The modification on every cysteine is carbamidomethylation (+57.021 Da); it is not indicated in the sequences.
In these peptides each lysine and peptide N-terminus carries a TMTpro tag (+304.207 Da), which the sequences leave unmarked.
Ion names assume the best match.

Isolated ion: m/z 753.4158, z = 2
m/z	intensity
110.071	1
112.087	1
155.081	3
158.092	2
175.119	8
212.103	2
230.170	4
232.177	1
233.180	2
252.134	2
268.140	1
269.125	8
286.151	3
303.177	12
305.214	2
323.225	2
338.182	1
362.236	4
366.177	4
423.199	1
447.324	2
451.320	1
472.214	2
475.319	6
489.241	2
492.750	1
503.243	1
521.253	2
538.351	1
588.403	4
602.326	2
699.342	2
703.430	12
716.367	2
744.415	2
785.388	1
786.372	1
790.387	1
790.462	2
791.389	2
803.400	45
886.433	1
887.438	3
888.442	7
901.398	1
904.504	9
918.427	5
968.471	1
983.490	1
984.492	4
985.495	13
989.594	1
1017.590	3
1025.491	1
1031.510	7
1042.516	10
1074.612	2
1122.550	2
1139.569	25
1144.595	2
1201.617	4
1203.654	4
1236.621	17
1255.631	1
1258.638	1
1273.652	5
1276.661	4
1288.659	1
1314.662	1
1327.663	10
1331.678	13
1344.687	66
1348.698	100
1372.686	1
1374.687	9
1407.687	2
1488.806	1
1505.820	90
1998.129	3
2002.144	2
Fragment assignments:
175.119 y1
303.177 y2
489.241 y4
602.326 y5
716.367 y6
803.400 y7
918.427 y8
1031.510 y9
1144.595 y10
362.236 b1
475.319 b2
588.403 b3
703.430 b4
790.462 b5
904.504 b6
1017.590 b7
1074.612 b8
1203.654 b9
158.092 y1-NH3
286.151 y2-NH3
472.214 y4-NH3
699.342 y6-NH3
785.388 y7-H2O
786.372 y7-NH3
901.398 y8-NH3
447.324 a2
989.594 a7
744.415 precursor-H2O 2+
1505.820 precursor
112.087 immonium R-NH3
305.214 intact tag
Best candidate: GIIDSNIGEQR 99%
Modified residues: only the fixed ones
Elemental formula: C57[13C]7H109N17[15N]2O22
Calculated monoisotopic mass: 1504.8170 Da
Precursor mass error: +0.0 ppm
Share of listed intensity explained: 41%
Bond coverage: 10 of 10
Source protein: Plasma membrane calcium-transporting ATPase 4 (Atp2b4, Q64542)
Protein positions: 767-777
Taxon: Rattus norvegicus
Neutral mass: 1504.817 Da
Order not fixed by the main ion series: none

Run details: In terms of species, the sample is from Rattus norvegicus. Experimental condition: material: hippocampus; time: aged (70 weeks old at start); tmt mix: ethanol gavage and water gavage rats; fraction: 21. Digestion was done with trypsin. Spectrometer: Q Exactive HF.